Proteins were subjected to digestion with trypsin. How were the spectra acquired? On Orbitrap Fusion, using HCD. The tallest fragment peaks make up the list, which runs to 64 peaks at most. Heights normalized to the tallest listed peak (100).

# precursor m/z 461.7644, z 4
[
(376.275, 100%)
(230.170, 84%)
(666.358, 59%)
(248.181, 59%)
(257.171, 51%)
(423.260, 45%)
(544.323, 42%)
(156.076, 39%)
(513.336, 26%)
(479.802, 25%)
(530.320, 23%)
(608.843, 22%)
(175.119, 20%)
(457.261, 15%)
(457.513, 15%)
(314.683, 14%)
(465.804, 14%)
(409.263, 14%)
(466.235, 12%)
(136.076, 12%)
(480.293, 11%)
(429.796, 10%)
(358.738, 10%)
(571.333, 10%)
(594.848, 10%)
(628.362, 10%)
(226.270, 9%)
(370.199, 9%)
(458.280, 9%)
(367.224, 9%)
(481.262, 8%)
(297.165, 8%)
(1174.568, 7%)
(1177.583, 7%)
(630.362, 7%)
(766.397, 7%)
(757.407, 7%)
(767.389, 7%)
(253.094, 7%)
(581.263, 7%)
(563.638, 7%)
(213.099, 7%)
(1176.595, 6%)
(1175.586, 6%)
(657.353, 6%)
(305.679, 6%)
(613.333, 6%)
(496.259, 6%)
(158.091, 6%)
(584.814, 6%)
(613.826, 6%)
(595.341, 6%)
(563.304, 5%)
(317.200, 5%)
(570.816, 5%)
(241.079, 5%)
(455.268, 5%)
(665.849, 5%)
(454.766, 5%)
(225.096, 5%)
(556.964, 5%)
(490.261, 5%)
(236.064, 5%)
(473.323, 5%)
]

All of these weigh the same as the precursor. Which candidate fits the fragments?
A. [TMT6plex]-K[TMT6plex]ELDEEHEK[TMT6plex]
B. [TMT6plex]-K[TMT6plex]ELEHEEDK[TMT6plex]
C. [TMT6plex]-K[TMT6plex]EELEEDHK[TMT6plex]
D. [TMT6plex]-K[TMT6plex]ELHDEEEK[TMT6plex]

The answer is C.

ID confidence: almost certain
Ions assigned:
225.096: internal DH-CO
230.170: whole tag
253.094: internal DH
257.171: y2(2+)
305.679: y3-H2O(2+)
314.683: y3(2+)
358.738: b2(2+)
370.199: y4-H2O(2+)
376.275: y1
423.260: b3(2+)
457.261: prec-H2O(4+)
457.513: prec-H2O(4+) 13C
479.802: b4(2+)
490.261: b8(3+)
513.336: y2
544.323: b5(2+)
608.843: b6(2+)
628.362: y3
657.353: b7-H2O(2+)
666.358: b7(2+)
757.407: y4